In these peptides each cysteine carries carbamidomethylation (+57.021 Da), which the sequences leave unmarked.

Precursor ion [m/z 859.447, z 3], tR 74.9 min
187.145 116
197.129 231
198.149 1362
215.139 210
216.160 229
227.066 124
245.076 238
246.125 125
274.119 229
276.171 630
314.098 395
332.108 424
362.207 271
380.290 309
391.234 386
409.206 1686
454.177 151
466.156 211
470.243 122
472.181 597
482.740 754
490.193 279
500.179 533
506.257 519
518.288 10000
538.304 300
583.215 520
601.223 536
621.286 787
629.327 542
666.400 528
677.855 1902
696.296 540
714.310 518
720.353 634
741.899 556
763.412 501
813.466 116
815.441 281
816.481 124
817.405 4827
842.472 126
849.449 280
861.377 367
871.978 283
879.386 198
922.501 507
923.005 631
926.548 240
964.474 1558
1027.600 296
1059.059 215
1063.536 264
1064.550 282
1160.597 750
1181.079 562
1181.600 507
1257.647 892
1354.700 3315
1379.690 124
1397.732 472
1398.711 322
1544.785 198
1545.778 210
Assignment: SKEDSWTLFKPPPVFPVDNSSAK - 90%
Chemical formula: C119H178N28O36
Share of listed intensity explained: 55%
Neutral mass: 2575.319 Da
Assignments:
187.145 116 <int(TL-CO)>
197.129 231 <int(PV)>
198.149 1362 <unassigned>
215.139 210 <int(TL)>
216.160 229 <unassigned>
227.066 124 <int(ED-H2O)>
245.076 238 <int(ED)>
246.125 125 <unassigned>
274.119 229 <b5^2+>
276.171 630 <int(FK)>
314.098 395 <int(EDS-H2O)>
332.108 424 <int(EDS)>
362.207 271 <int(TLF)>
380.290 309 <unassigned>
391.234 386 <int(PPPV)>
409.206 1686 <y8^2+>
454.177 151 <unassigned>
466.156 211 <unassigned>
470.243 122 <unassigned>
472.181 597 <unassigned>
482.740 754 <y9^2+>
490.193 279 <int(DSWT)>
500.179 533 <unassigned>
506.257 519 <y5>
518.288 10000 <unassigned>
538.304 300 <int(PPPVF)>
583.215 520 <unassigned>
601.223 536 <unassigned>
621.286 787 <y6>
629.327 542 <y12^2+>
666.400 528 <unassigned>
677.855 1902 <y13^2+>
696.296 540 <unassigned>
714.310 518 <unassigned>
720.353 634 <y7>
741.899 556 <y14^2+>
763.412 501 <unassigned>
813.466 116 <unassigned>
815.441 281 <y15^2+>
816.481 124 <unassigned>
817.405 4827 <y8>
842.472 126 <unassigned>
849.449 280 <unassigned>
861.377 367 <unassigned>
871.978 283 <y16^2+>
879.386 198 <unassigned>
922.501 507 <y17^2+>
923.005 631 <y17^2+ iso1>
926.548 240 <unassigned>
964.474 1558 <y9>
1027.600 296 <unassigned>
1059.059 215 <y19^2+>
1063.536 264 <y10>
1064.550 282 <unassigned>
1160.597 750 <y11>
1181.079 562 <unassigned>
1181.600 507 <unassigned>
1257.647 892 <y12>
1354.700 3315 <y13>
1379.690 124 <unassigned>
1397.732 472 <unassigned>
1398.711 322 <b12-H2O>
1544.785 198 <unassigned>
1545.778 210 <unassigned>

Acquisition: Sample: Homo sapiens. Experimental condition: strain: U2OS; treatment: hydroxyurea; time: 24 h; extract: His10-SUMO-2 conjugate purification (denaturing). Spectra were acquired by HCD fragmentation.